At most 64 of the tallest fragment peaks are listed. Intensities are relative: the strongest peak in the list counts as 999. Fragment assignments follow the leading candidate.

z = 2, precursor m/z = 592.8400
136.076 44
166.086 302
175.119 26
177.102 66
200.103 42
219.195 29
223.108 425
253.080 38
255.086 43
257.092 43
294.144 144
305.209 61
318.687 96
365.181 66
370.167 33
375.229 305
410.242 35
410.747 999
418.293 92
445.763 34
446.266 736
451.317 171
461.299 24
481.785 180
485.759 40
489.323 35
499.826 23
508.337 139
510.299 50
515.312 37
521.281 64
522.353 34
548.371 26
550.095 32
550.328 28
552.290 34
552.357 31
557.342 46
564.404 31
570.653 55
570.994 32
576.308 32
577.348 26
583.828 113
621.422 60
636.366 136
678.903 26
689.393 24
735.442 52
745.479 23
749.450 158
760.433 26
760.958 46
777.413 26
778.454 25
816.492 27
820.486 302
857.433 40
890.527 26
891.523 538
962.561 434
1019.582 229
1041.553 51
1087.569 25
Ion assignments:
y1 +F	166.086
y2 +G	223.108
y3 +A	294.144
y4 +A	365.181
b1 +(itraq8)-L	418.293
b3 +AM(ox)	636.366
b4 +L	749.450
b5 +A	820.486
b6 +A	891.523
b7 +A	962.561
b8 +G	1019.582
precursor-H2O++	583.828
internal AAG	200.103
intact tag	305.209
Best candidate: (itraq8)-LAM(ox)LAAAGF
Estimated probability: 99%
Molecular formula: C47[13C]7H89N12[15N]O14S | Calculated mass: 1183.6578 Da | Intensity explained: 42% | Backbone bonds with an ion: 7 of 8 | Species: Phaeodactylum tricornutum | Measured neutral mass: 1183.665 Da | Specificity: one end was not made by the enzyme | Order not fixed by the main ion series: A2-M3

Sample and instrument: The sample was sourced from Phaeodactylum tricornutum. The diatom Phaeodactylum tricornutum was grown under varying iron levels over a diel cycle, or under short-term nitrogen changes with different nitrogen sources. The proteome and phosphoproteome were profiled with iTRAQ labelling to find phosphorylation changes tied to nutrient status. Experimental condition: material: cells. Peptides were produced with trypsin as the protease. The spectra were recorded on LTQ Orbitrap Velos.